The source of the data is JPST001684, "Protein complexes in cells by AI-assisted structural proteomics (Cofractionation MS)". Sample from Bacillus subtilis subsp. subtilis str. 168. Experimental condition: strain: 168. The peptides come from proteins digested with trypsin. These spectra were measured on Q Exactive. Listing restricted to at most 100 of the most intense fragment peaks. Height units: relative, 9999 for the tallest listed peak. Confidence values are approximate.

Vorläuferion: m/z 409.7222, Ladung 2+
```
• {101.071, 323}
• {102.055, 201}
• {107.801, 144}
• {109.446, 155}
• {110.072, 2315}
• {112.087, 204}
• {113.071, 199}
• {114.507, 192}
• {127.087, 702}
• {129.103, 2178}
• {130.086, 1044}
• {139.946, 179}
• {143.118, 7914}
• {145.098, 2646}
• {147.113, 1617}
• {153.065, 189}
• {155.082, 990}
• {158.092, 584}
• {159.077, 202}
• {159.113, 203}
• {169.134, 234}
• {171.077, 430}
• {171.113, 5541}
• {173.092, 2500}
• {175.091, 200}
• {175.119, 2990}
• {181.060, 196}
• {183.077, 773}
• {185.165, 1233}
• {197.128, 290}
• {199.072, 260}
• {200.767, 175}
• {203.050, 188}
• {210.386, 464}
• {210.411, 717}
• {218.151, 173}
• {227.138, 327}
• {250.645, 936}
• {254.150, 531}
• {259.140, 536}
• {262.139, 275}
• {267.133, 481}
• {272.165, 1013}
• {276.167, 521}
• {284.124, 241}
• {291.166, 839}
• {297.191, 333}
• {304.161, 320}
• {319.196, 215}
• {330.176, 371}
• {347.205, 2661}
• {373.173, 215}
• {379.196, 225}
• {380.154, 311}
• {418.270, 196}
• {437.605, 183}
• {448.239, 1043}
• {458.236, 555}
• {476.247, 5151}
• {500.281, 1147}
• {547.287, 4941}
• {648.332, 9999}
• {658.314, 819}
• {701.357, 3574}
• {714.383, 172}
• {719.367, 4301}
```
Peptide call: VATAEATR, 0.99
Calculated monoisotopic mass: 817.4294 Da
Precursor mass error: +0.6 ppm
Matched intensity: 72%
Bonds covered: 7 of 7
Protein's organism: Bacillus subtilis
Measured neutral mass: 817.430 Da
Cleavage: one end was not made by the enzyme
Peak annotations: 175.119 y1+, 276.167 y2+, 347.205 y3+, 476.247 y4+, 547.287 y5+, 648.332 y6+, 719.367 y7+, 171.113 b2+, 272.165 b3+, 158.092 y1-NH3+, 259.140 y2-NH3+, 330.176 y3-NH3+, 458.236 y4-H2O+, 701.357 y7-H2O+, 254.150 b3-H2O+, 143.118 a2+, 145.098 internal-AT-CO, 155.082 internal-AT-H2O, 173.092 internal-AT, 373.173 internal-ATAE, 102.055 immonium E, 112.087 immonium R-NH3